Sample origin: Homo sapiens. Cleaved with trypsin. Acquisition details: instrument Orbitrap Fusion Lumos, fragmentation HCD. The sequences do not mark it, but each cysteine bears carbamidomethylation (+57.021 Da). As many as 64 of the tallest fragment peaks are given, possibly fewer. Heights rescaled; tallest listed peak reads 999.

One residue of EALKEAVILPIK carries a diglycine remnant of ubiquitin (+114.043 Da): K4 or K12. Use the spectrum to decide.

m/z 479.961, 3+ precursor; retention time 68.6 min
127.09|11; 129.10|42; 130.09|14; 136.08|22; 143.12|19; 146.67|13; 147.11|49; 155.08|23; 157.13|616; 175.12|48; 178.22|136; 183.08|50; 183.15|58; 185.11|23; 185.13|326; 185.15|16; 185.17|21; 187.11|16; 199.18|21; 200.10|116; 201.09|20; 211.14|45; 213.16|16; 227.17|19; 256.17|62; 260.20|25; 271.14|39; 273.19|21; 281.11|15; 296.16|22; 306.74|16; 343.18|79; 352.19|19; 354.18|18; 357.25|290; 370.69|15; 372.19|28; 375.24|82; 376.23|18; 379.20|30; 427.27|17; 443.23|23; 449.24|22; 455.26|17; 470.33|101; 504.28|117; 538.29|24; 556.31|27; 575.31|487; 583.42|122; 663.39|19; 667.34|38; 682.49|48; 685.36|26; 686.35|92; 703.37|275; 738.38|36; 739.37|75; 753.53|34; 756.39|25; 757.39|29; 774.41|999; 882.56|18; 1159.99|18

y3 at 357.25, y4 at 470.33 and y5 at 583.42 will fit K4 but will not fit K12. The site turns out to be K4: EALK(+114.04)EAVILPIK.

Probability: 0.99
Explained peaks:
129.10: y1-H2O
130.09: y1-NH3
147.11: y1
183.08: b2-H2O
201.09: b2
260.20: y2
296.16: b3-H2O
343.18: b5++
357.25: y3
427.27: int(ALK(+114.04))
443.23: int(K(+114.04)EA)
470.33: y4
538.29: b4-H2O
556.31: b4
583.42: y5
667.34: b5-H2O
682.49: y6
685.36: b5
738.38: b6-H2O
739.37: b6-NH3
753.53: y7
756.39: b6
882.56: y8